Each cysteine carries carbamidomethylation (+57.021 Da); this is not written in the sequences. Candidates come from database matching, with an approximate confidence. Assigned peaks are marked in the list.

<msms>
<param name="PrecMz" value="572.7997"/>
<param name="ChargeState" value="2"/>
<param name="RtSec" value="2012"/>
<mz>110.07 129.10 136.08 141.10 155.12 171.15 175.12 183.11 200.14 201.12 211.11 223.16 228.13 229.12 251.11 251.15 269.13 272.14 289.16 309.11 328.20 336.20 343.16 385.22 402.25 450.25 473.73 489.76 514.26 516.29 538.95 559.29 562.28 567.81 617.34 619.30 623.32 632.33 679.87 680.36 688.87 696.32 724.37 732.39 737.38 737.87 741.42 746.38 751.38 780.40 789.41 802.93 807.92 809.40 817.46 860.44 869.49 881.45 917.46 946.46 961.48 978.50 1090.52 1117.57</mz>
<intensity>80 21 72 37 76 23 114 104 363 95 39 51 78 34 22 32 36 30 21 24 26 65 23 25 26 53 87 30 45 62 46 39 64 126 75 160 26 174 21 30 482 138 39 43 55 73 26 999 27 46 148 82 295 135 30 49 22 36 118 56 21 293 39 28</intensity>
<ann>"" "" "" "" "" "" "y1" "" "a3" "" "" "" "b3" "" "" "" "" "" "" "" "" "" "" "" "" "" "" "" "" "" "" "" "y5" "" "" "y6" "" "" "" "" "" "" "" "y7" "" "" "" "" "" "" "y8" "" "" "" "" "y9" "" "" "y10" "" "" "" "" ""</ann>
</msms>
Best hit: GGIGAGLGGGLCR
Probability correct: 0.99
Lower-ranked matches: -
Molecular formula: C46H81N17O15S
Share of listed intensity explained: 20%
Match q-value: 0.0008
From protein: BTB/POZ domain-containing protein KCTD5 (KCTD5, Q9NXV2)
Location: 14-26
Order taken from the database: G1-I3, G9-C12
Probably mixed in: NLDIERPTYTNLNR (3+, m/z 573.64): y2 289.16, b3 343.16, y3 402.25, y4 516.29, y5 617.34, y6 780.40, y7 881.45, y8 978.50

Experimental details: Taxonomy: Homo sapiens. Experimental condition: strain: HEK293T; material: cells; genotype: control vector; treatment: control (empty vector); extract: anti-Flag immunoprecipitation. The peptides come from proteins digested with trypsin. The peptide ions were fragmented by HCD; the mass spectrometer was Orbitrap Fusion Lumos.